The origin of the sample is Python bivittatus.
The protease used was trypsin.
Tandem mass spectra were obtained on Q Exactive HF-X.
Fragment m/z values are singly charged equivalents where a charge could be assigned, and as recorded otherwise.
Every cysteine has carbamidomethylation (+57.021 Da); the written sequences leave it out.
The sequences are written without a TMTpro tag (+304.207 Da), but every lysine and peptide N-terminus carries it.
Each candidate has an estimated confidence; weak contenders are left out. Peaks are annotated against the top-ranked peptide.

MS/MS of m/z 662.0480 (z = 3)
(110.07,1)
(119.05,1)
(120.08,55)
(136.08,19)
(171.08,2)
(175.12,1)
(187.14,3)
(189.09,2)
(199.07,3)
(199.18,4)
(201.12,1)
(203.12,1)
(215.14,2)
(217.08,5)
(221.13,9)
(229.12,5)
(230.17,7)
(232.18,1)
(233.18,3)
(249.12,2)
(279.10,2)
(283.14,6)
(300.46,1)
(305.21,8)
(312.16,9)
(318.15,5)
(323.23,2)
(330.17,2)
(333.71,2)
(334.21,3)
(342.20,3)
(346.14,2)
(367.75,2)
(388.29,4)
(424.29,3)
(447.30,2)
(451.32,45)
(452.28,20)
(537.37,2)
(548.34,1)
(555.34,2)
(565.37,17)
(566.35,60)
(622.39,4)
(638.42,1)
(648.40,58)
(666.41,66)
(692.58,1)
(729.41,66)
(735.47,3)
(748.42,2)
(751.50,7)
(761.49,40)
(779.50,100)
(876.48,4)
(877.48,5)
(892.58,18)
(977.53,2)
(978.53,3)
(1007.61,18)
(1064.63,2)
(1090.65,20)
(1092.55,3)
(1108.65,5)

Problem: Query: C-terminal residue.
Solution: Lysine, symbol K.

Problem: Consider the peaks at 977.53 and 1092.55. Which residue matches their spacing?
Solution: gap=115.02; residue=aspartate (D); residue mass=115.03

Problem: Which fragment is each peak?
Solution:
| m/z | ion |
|---|---|
| 451.32 | y1 +K |
| 566.35 | y2 +D |
| 729.41 | y3 +Y |
| 876.48 | y4 +F |
| 977.53 | y5 +T |
| 1092.55 | y6 +D |
| 452.28 | b1 +F |
| 565.37 | b2 +I |
| 666.41 | b3 +T |
| 779.50 | b4 +L |
| 892.58 | b5 +I |
| 1007.61 | b6 +D |
| 1108.65 | b7 +T |
| 548.34 | y2-H2O |
| 648.40 | b3-H2O |
| 761.49 | b4-H2O |
| 1090.65 | b7-H2O |
| 424.29 | a1 |
| 537.37 | a2 |
| 638.42 | a3 |
| 751.50 | a4 |
| 187.14 | internal IT-CO |
| 189.09 | internal DT-CO |
| 199.07 | internal DT-H2O |
| 201.12 | internal ID-CO |
| 215.14 | internal IT |
| 217.08 | internal DT |
| 221.13 | internal TF-CO |
| 229.12 | internal ID |
| 249.12 | internal TF |
| 279.10 | internal YD |
| 312.16 | internal IDT-H2O |
| 330.17 | internal IDT |
| 342.20 | internal LID |
| 120.08 | imm(F) |
| 136.08 | imm(Y) |
| 305.21 | cleaved tag |

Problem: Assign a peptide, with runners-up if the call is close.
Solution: FITLIDTFYDK (confident)